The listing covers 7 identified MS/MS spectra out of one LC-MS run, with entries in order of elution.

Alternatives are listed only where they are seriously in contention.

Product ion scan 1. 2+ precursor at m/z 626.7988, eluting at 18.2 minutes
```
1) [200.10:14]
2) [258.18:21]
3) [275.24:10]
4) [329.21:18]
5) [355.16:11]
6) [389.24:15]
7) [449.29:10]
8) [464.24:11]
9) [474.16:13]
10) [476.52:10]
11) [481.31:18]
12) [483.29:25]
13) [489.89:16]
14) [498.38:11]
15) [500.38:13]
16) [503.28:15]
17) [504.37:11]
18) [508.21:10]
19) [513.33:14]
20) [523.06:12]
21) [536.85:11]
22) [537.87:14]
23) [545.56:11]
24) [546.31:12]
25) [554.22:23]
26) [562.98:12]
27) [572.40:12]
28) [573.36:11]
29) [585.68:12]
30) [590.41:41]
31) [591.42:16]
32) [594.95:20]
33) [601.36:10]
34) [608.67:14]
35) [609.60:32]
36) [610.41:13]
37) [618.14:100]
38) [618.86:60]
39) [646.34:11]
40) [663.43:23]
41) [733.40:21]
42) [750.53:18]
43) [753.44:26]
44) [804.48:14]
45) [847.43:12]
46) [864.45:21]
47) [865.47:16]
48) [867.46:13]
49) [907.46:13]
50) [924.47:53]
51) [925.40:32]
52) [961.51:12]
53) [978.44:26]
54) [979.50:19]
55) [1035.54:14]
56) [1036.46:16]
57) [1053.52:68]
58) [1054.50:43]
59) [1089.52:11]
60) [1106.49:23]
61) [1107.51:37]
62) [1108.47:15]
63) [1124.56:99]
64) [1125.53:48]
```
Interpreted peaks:
* 275.24 = y2 +QK
* 389.24 = y3 +N
* 503.28 = y4 +N
* 590.41 = y5 +S
* 753.44 = y6 +Y
* 867.46 = y7 +N
* 924.47 = y8 +G
* 1053.52 = y9 +E
* 1124.56 = y10 +A
* 562.98 = y10^2
* 200.10 = b2 +KA
* 329.21 = b3 +E
* 500.38 = b5 +GN
* 663.43 = b6 +Y
* 750.53 = b7 +S
* 864.45 = b8 +N
* 978.44 = b9 +N
* 1106.49 = b10 +Q
* 258.18 = y2-NH3
* 907.46 = y8-NH3
* 1035.54 = y9-H2O
* 1036.46 = y9-NH3
* 1107.51 = y10-NH3
* 483.29 = b5-NH3
* 646.34 = b6-NH3
* 733.40 = b7-NH3
* 847.43 = b8-NH3
* 961.51 = b9-NH3
* 1089.52 = b10-NH3
* 618.14 = precursor-H2O^2
* 591.42 = y5 isotope
* 925.40 = y8 isotope
* 979.50 = b9 isotope
* 1054.50 = y9 isotope
* 1108.47 = y10-NH3 isotope
* 1125.53 = y10 isotope
Suggested sequence: KAEGNYSNNQK
Reliability: 99%
Could also be: none

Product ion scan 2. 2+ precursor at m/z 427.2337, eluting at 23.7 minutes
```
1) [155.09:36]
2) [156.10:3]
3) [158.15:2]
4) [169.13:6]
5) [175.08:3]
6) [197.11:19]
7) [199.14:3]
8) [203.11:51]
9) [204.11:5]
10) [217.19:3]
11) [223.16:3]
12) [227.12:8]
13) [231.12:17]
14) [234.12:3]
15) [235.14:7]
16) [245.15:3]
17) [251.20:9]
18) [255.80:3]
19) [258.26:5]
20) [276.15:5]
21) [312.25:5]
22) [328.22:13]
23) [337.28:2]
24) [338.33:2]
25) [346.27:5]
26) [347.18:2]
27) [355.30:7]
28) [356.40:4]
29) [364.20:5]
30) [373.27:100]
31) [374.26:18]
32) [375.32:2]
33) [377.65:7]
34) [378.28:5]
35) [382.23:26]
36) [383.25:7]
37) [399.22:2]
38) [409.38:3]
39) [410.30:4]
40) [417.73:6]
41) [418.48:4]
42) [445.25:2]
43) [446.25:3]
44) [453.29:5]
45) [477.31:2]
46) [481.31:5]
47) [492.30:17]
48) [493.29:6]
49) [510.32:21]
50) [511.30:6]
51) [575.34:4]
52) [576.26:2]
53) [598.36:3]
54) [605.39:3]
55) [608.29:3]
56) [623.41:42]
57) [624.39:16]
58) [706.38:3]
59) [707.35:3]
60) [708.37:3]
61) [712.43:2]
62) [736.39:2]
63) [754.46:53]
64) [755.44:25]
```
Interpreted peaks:
* 276.15 = y2 +EK
* 373.27 = y3 +P
* 510.32 = y4 +H
* 623.41 = y5 +L
* 754.46 = y6 +M
* 231.12 = b2 +VM
* 481.31 = b4 +LH
* 492.30 = y4-H2O
* 605.39 = y5-H2O
* 736.39 = y6-H2O
* 203.11 = a2
* 374.26 = y3 isotope
* 511.30 = y4 isotope
* 624.39 = y5 isotope
* 755.44 = y6 isotope
Suggested sequence: VMLHPEK
Reliability: 99%
Could also be: none

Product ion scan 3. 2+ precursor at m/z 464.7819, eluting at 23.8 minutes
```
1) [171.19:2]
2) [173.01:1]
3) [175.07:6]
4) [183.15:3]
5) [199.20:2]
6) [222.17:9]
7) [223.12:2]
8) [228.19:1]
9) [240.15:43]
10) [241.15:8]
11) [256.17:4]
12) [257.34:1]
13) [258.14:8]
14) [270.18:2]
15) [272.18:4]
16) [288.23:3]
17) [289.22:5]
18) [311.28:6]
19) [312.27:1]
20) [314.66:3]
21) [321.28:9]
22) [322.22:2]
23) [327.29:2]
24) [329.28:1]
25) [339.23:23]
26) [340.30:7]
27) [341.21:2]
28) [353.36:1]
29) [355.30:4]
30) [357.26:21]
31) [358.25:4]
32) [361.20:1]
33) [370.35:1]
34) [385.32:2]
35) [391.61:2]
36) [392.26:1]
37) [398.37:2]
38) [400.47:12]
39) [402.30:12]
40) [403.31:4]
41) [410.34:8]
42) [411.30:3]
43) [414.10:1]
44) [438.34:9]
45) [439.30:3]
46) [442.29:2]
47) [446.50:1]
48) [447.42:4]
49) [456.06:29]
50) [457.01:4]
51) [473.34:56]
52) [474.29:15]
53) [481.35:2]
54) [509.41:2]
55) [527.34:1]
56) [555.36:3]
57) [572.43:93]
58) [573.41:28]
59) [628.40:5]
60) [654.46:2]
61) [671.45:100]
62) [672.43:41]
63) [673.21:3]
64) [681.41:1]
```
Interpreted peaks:
* 175.07 = y1 +R
* 289.22 = y2 +N
* 402.30 = y3 +I
* 473.34 = y4 +A
* 572.43 = y5 +V
* 671.45 = y6 +V
* 400.47 = y7^2 +K
* 258.14 = b2 +EK
* 357.26 = b3 +V
* 272.18 = y2-NH3
* 385.32 = y3-NH3
* 555.36 = y5-NH3
* 654.46 = y6-NH3
* 240.15 = b2-H2O
* 339.23 = b3-H2O
* 438.34 = b4-H2O
* 456.06 = precursor-H2O^2
* 358.25 = b3 isotope
* 403.31 = y3 isotope
* 474.29 = y4 isotope
* 573.41 = y5 isotope
* 672.43 = y6 isotope
Suggested sequence: EKVVAINR
Reliability: 99%
Could also be: none

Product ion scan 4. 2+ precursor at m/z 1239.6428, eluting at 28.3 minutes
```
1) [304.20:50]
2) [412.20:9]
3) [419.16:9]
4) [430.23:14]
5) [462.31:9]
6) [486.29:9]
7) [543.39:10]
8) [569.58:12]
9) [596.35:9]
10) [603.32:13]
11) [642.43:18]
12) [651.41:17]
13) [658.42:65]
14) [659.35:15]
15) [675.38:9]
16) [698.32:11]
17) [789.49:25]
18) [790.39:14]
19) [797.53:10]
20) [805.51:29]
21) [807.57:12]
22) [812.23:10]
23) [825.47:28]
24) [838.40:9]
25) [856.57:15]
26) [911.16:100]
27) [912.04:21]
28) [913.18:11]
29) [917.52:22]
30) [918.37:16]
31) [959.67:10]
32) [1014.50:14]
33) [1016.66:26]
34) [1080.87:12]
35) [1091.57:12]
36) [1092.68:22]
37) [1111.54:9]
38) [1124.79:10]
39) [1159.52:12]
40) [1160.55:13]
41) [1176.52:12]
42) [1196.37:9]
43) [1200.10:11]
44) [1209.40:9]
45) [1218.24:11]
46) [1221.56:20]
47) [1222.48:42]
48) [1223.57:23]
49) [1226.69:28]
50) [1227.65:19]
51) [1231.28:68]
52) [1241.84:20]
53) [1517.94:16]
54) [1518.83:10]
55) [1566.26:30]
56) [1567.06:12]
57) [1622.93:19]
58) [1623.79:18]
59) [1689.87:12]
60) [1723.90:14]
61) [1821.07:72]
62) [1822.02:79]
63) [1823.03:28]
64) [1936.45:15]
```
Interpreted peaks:
* 304.20 = y2 +ER
* 419.16 = y3 +D
* 603.32 = y5 +AI
* 789.49 = y7 +GE
* 917.52 = y8 +K
* 1016.66 = y9 +V
* 1226.69 = y11 +PI
* 1622.93 = y15
* 812.23 = y15^2
* 1723.90 = y16 +T
* 1821.07 = y17 +P
* 911.16 = y17^2
* 430.23 = b4
* 543.39 = b5 +L
* 658.42 = b6 +D
* 856.57 = b8 +PT
* 675.38 = b13^2
* 1689.87 = b16 +IVK
* 959.67 = y18-H2O^2
* 412.20 = b4-H2O
* 659.35 = b6 isotope
* 790.39 = y7 isotope
* 918.37 = y8 isotope
* 1227.65 = y11 isotope
* 1623.79 = y15 isotope
* 1822.02 = y17 isotope
Suggested sequence: ATKELDPTGPNQPIVKGEAIDER
Reliability: 99%
Could also be: none

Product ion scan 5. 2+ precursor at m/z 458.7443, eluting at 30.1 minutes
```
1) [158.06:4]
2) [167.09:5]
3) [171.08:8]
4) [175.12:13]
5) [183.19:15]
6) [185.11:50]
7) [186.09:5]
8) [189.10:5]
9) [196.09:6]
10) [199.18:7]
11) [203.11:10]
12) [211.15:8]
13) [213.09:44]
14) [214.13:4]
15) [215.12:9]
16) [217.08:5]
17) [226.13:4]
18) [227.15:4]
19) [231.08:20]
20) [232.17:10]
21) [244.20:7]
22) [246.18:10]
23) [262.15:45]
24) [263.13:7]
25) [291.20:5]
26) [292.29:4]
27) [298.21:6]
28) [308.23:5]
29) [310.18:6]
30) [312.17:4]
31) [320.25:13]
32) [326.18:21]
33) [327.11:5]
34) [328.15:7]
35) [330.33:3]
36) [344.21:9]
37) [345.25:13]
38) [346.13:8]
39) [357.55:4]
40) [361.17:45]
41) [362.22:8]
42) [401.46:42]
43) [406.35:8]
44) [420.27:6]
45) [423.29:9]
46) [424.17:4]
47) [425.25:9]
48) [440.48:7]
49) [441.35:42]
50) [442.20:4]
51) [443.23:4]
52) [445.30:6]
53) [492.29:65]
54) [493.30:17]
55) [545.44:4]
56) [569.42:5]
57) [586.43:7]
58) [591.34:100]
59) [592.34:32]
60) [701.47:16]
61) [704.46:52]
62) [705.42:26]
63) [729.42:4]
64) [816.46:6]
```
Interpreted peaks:
* 262.15 = y2 +DK
* 361.17 = y3 +V
* 492.29 = y4 +M
* 591.34 = y5 +V
* 704.46 = y6 +I
* 401.46 = y7^2 +P
* 213.09 = b2 +DP
* 326.18 = b3 +I
* 425.25 = b4 +V
* 244.20 = y2-H2O
* 344.21 = y3-NH3
* 308.23 = b3-H2O
* 185.11 = a2
* 298.21 = a3
* 362.22 = y3 isotope
* 493.30 = y4 isotope
* 592.34 = y5 isotope
* 705.42 = y6 isotope
Suggested sequence: DPIVMVDK
Reliability: 99%
Could also be: none

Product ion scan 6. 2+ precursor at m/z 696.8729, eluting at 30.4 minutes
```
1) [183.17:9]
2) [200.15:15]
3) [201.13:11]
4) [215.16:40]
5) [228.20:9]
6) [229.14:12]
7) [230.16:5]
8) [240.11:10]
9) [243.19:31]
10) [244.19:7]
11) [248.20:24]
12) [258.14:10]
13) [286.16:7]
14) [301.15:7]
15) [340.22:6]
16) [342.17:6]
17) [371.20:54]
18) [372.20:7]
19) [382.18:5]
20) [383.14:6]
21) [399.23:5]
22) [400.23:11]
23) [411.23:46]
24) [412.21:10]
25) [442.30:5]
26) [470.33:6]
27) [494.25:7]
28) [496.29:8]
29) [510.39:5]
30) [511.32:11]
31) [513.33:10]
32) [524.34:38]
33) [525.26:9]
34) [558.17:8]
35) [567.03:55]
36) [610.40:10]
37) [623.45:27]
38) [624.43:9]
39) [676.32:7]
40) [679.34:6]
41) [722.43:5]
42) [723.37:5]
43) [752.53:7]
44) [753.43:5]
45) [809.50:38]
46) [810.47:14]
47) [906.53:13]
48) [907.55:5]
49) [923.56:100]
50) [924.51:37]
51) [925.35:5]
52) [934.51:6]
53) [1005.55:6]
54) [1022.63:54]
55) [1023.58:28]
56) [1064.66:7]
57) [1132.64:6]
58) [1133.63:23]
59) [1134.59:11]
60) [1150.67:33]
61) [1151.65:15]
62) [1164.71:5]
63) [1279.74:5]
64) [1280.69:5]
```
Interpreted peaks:
* 248.20 = y2 +TK
* 411.23 = y3 +Y
* 524.34 = y4 +L
* 623.45 = y5 +V
* 809.50 = y7 +GE
* 923.56 = y8 +N
* 1022.63 = y9 +V
* 1150.67 = y10 +Q
* 1279.74 = y11 +E
* 243.19 = b2 +LE
* 371.20 = b3 +Q
* 470.33 = b4 +V
* 906.53 = y8-NH3
* 1005.55 = y9-NH3
* 1132.64 = y10-H2O
* 1133.63 = y10-NH3
* 567.03 = y10-H2O^2
* 215.16 = a2
* 442.30 = a4
* 372.20 = b3 isotope
* 412.21 = y3 isotope
* 525.26 = y4 isotope
* 624.43 = y5 isotope
* 810.47 = y7 isotope
* 907.55 = y8-NH3 isotope
* 924.51 = y8 isotope
* 1023.58 = y9 isotope
* 1134.59 = y10-NH3 isotope
* 1151.65 = y10 isotope
* 1280.69 = y11 isotope
Suggested sequence: LEQVNGEVLYTK
Reliability: 99%
Could also be: none

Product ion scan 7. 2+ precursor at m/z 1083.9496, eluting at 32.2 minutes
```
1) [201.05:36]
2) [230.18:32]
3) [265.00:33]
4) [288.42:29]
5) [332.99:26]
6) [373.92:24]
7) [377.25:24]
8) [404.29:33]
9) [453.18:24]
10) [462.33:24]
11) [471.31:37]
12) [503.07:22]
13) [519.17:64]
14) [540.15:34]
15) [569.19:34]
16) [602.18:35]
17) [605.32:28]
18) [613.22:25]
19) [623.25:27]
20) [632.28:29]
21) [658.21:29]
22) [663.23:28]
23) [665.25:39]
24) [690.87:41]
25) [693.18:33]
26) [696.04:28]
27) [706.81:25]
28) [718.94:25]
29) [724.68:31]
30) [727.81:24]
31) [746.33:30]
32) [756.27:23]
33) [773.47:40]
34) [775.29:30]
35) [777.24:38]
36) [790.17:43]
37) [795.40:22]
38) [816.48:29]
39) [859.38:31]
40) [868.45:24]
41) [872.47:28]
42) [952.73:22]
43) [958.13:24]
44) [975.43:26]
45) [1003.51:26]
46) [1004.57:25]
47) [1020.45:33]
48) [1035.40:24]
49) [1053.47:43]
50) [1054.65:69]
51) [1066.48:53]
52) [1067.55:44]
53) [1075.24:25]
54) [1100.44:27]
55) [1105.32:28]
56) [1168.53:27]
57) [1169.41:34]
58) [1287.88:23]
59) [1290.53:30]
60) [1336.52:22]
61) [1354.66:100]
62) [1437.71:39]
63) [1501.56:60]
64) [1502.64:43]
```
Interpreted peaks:
* 665.25 = y6
* 1053.47 = y10
* 1168.53 = y11 +D
* 1354.66 = y12 +W
* 1501.56 = y13 +F
* 1035.40 = y10-H2O
* 1336.52 = y12-H2O
* 795.40 = b7-H2O
* 265.00 = a2
* 1075.24 = precursor-H2O^2
Suggested sequence: YEGSTQFWDTDGDSM[Oxidation]VANK
Reliability: 90%
Could also be: none

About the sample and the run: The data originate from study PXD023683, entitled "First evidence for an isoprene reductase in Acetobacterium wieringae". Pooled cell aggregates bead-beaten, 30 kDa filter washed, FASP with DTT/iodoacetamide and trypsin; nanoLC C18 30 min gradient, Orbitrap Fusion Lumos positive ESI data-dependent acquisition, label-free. Proteolytic enzyme: trypsin. Fragmentation: HCD; instrument: Orbitrap Fusion Lumos. Fragments were measured at unit resolution, so match them within 0.5 m/z.